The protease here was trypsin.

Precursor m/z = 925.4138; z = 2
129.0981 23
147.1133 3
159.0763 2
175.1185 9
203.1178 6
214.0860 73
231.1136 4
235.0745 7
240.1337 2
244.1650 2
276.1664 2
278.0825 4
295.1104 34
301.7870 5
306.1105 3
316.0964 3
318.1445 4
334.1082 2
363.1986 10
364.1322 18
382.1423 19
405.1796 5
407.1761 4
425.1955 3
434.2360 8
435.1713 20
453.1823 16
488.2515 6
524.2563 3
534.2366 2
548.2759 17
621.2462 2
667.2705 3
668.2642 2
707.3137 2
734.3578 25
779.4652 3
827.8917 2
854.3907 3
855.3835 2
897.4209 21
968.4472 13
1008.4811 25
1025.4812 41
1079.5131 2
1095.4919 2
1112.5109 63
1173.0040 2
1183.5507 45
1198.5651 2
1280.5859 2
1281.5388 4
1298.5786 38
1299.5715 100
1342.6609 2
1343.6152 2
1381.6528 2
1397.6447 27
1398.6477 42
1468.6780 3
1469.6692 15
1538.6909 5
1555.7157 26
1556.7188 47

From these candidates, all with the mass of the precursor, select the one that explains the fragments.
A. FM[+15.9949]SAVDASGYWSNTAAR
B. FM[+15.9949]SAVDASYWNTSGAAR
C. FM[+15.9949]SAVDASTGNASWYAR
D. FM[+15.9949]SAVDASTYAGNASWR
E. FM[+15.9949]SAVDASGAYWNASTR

It's E: FM[+15.9949]SAVDASGAYWNASTR.

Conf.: 0.99
Peaks accounted for: internal SA at 159.0763, y1 at 175.1185, b2-CH4SO at 231.1136, internal M[+15.9949]S at 235.0745, y2 at 276.1664, b2 at 295.1104, internal M[+15.9949]SA at 306.1105, b3-CH4SO at 318.1445, y3 at 363.1986, b3-H2O at 364.1322, b3 at 382.1423, internal M[+15.9949]SAV at 405.1796, y4 at 434.2360, b4-H2O at 435.1713, b4 at 453.1823, b5-CH4SO at 488.2515, b5-H2O at 534.2366, y5 at 548.2759, b6 at 667.2705, y6 at 734.3578, y7 at 897.4209, y8 at 968.4472, y9 at 1025.4812, y10-NH3 at 1095.4919, y10 at 1112.5109, y11 at 1183.5507, y12-NH3 at 1281.5388, y12 at 1298.5786, y13 at 1397.6447, y13 13C at 1398.6477, y14 at 1468.6780, y15-NH3 at 1538.6909, y15 at 1555.7157, y15 13C at 1556.7188